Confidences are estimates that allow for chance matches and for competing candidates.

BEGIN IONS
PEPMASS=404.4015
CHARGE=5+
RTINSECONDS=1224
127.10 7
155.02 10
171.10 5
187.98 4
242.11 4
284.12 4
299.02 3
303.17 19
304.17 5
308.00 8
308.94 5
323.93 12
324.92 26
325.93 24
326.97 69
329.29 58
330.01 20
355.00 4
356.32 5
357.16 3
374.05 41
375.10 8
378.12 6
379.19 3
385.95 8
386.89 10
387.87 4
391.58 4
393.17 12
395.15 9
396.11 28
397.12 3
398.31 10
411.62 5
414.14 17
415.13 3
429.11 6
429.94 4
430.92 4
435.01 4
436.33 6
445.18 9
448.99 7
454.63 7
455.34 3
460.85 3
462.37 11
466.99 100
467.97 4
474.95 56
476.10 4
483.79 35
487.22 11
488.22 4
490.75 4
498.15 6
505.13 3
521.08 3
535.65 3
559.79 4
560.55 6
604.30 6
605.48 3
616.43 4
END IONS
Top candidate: GPSGDP(ox)GKP(ox)GERGHP(ox)GLAGAR 50%
Fragment annotation: y7²⁺ = 329.29 | y4 = 374.05 | b5-H2O = 396.11 | y3 = 303.17 | b5 = 414.14 | y5 = 487.22 | b2 = 155.02 | y4 isotope = 375.10 | y5 isotope = 488.22 | b3 = 242.11 | b5-H2O isotope = 397.12 | b5 isotope = 415.13 | b4 = 299.02

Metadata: The sample was prepared from Mus musculus. Experimental condition: treatment: pulsed SILAC heavy lysine diet. The proteins underwent trypsin digestion. Method used for fragmentation: CID. Low-resolution MS/MS; allow 0.5 m/z on fragment masses.